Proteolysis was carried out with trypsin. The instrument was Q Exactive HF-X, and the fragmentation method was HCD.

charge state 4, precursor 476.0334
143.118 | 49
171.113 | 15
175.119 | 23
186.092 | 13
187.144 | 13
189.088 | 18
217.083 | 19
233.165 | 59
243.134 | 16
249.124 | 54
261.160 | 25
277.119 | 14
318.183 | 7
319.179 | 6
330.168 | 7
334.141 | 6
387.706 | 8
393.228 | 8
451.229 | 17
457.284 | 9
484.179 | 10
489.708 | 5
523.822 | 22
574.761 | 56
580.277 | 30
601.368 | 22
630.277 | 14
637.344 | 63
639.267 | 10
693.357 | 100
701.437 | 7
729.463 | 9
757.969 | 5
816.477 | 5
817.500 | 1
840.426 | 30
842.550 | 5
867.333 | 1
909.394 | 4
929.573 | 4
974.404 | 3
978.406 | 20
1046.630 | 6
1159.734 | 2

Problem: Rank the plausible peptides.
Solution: AVSELELLGFIKPTKQK - near certain, 99%

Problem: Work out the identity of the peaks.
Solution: y5 601.368, y6 +K 729.463, y7 +I 842.550, y9 +GF 1046.630, y9++ 523.822, y13++ 757.969, b2 +AV 171.113, a2 143.118